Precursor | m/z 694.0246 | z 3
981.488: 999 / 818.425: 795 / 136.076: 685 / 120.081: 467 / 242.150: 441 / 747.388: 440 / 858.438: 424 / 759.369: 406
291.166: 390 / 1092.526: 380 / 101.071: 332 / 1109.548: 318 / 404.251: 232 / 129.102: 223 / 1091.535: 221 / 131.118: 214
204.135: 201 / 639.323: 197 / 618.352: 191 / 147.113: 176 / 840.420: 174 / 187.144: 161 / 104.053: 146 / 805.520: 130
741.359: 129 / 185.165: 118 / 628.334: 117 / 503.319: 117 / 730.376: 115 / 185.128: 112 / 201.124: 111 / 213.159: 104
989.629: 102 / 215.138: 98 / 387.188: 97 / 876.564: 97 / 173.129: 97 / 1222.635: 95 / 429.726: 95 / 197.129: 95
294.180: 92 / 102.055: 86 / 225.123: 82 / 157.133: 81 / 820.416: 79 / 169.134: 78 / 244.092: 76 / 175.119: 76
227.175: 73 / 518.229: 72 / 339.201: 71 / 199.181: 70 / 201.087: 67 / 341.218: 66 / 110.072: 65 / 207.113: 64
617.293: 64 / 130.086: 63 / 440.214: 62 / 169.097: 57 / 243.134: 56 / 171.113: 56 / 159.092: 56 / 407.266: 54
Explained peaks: 147.113 = y1 | 204.135 = y2 | 291.166 = y3 | 404.251 = y4 | 503.319 = y5 | 618.352 = y6 | 747.388 = y7 | 818.425 = y8 | 981.488 = y9 | 1109.548 = y10 | 1222.635 = y11 | 242.150 = b2 | 628.334 = b6 | 759.369 = b7 | 858.438 = b8 | 129.102 = y1-H2O | 130.086 = y1-NH3 | 1091.535 = y10-H2O | 1092.526 = y10-NH3 | 225.123 = b2-NH3 | 440.214 = b4-H2O | 741.359 = b7-H2O | 840.420 = b8-H2O | 171.113 = internal LG | 173.129 = internal LS-CO | 185.165 = internal VL-CO | 187.144 = internal TL-CO | 197.129 = internal TL-H2O | 201.087 = internal AE | 201.124 = internal LS | 213.159 = internal VL | 215.138 = internal TL | 244.092 = internal QD | 341.218 = internal VLQ | 387.188 = internal DTLG | 101.071 = immonium Q | 102.055 = immonium E | 104.053 = immonium M | 136.076 = immonium Y
Matches:
1. IQDTLGMVLQYAEDVLSGK - very high
Modified residues: none
Chemical formula: C91H150N22O31S
Calculated mass: 2079.0558 Da
Explained intensity: 77%
Protein: Eukaryotic translation initiation factor 3 subunit F (EIF3F, A0A8V0ZBR5)
Residues: 254-272
Neutral mass: 2079.052 Da

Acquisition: The material is from Gallus gallus. Sample conditions: material: mitotic chromosome scaffold; silac mix: SMC2 on versus SMC2 off. Proteolytic enzyme: trypsin. Data were collected on LTQ Orbitrap Velos.